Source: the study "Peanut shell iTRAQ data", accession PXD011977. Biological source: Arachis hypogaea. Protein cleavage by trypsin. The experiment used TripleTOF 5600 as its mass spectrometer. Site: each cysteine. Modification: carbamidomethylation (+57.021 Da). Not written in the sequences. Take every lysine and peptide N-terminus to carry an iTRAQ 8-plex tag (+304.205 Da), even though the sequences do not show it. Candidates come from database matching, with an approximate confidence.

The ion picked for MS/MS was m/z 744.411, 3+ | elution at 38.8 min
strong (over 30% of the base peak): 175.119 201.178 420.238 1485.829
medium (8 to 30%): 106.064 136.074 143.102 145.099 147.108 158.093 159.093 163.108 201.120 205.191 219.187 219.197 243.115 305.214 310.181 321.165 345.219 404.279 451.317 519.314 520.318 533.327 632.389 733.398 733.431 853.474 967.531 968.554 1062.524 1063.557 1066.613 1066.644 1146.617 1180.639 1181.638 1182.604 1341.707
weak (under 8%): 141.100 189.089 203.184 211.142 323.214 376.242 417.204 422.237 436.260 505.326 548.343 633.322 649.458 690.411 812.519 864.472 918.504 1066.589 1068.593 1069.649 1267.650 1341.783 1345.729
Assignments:
y1 +K: 451.317
y3 +VV: 649.458
y4 +Y: 812.519
b1 +V: 404.279
b2 +E: 533.327
b4 +AE: 733.398
b7 +MAQ: 1063.557
a2: 505.326
imm. Y: 136.074
intact tag: 305.214
Suggested sequence: VEAEMAQVGAEYVVK
Estimated confidence: fairly high
Elemental formula: C85[13C]14H163N23[15N]2O30S
Matched intensity: 16%
Bonds covered: 7 of 14
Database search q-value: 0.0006
Taxon: Arachis hypogaea
Measured neutral mass: 2230.211 Da
Residues whose order the peaks leave open: A3-E4, M5-Q7, V8-E11